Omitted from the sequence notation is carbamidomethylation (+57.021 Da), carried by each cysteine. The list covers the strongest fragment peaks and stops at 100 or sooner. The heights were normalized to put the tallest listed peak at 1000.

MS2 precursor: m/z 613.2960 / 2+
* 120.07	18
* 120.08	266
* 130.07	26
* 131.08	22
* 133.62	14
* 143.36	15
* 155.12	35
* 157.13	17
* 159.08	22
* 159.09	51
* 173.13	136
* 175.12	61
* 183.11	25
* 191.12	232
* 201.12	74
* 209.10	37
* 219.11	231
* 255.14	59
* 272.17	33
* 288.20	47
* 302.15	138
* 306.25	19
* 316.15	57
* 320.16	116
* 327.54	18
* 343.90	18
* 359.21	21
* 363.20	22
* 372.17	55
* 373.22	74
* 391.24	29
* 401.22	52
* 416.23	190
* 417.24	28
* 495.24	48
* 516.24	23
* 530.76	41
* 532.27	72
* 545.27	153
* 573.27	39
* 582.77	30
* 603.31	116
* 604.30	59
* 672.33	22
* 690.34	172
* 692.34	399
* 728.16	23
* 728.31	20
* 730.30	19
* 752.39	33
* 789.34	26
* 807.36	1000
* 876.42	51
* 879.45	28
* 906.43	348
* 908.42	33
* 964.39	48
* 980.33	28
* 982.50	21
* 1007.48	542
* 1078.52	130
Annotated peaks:
y1: 175.12
y2: 272.17
y3: 359.21
y4: 416.23
y5: 545.27
y6: 692.34
y7: 807.36
y8: 906.43
y9: 1007.48
y10: 1078.52
b2: 219.11
b3: 320.16
y2-NH3: 255.14
y9-H2O++: 495.24
y10-H2O++: 530.76
b3-H2O: 302.15
b4-H2O: 401.22
b5-H2O: 516.24
a2: 191.12
parent-H2O++: 604.30
internal TV-CO: 173.13
internal TV-H2O: 183.11
internal TV: 201.12
internal TVD: 316.15
imm. F: 120.08
Best candidate: FATVDFQ(deam)GSPR
Assignment confidence: 0.99
Modifications: deamidation on Q7; Formula: C55H80N14O18; Calculated monoisotopic mass: 1224.5775 Da; Precursor error: -0.0 ppm; Bonds covered: 10 of 10; Protein's organism: Ferrimicrobium acidiphilum

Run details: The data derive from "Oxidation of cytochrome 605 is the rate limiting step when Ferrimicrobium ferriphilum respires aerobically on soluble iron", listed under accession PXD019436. Species of origin: Ferrimicrobium acidiphilum DSM 19497. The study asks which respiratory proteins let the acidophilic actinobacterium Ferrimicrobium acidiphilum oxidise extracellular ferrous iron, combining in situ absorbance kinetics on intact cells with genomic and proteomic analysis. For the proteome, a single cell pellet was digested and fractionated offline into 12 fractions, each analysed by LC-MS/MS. Cleavage enzyme: trypsin. Precursors were fragmented using HCD; instrument: Orbitrap Fusion.